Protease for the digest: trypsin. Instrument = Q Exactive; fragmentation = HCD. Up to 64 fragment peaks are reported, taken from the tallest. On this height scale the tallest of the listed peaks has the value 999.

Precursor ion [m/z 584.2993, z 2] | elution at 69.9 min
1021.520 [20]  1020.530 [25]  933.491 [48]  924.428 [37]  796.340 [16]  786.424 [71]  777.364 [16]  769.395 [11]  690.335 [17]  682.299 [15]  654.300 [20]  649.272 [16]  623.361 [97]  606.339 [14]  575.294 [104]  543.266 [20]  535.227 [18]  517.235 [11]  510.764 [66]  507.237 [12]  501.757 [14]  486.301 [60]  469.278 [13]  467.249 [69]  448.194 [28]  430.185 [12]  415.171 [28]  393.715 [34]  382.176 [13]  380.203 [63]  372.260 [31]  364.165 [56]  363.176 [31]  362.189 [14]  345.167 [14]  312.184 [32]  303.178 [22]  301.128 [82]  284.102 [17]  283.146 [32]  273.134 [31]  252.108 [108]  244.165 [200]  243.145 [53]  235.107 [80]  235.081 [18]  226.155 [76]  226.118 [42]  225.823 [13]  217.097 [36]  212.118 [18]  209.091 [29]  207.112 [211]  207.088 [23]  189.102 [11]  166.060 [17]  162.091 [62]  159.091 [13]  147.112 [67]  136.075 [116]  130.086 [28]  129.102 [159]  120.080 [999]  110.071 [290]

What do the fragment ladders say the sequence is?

The precursor m/z of 584.2993 at charge 2+ translates to a neutral mass of 1166.584 Da.

y ions: C-terminus first, starting mass water plus a proton (19.018):
y1 147.112: +128.094 = K
y2 244.165: +97.053 = P
y3 372.260: +128.095 = K
y4 486.301: +114.041 = N
y5 623.361: +137.060 = H
y6 786.424: +163.063 = Y
y7 933.491: +147.067 = F
y8 1020.530: +87.039 = S
From the last y ion up to MH+: 147.06 = F

b ions in order from the N-terminus, measured from a proton (1.007):
b2 235.107: +234.100 = a gap consistent with A + Y, or F + S, or H + P
b3 382.176: +147.069 = F
b5 682.299: +300.123 = a gap consistent with H + Y, or N + W
b6 796.340: +114.041 = N
b7 924.428: +128.088 = K
From the last b ion up to MH+ less water: 225.15 = a gap consistent with K + P

The matched sequence, FSFYHNKPK, has a theoretical mass of 1166.587 Da.

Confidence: 99%
Assigned peaks: Imm-H at 110.071; Imm-F at 120.080; y1-18 at 129.102; y1-17 at 130.086; Imm-Y at 136.075; y1 at 147.112; a2 at 207.112; b2-18 at 217.097; y2-18 at 226.155; b2 at 235.107; int(NK) at 243.145; y2 at 244.165; int(HN) at 252.108; int(YH-28) at 273.134; int(YH) at 301.128; y5^2 at 312.184; b3-18 at 364.165; y3 at 372.260; int(HNK) at 380.203; b3 at 382.176; y6^2 at 393.715; int(YHN) at 415.171; int(FYH) at 448.194; y7^2 at 467.249; y4-17 at 469.278; y4 at 486.301; y8-18^2 at 501.757; y8^2 at 510.764; int(SFYH) at 535.227; int(YHNK) at 543.266; prec-18^2 at 575.294; y5-17 at 606.339; y5 at 623.361; a5 at 654.300; b5 at 682.299; y6-17 at 769.395; y6 at 786.424; b6 at 796.340; b7 at 924.428; y7 at 933.491; y8 at 1020.530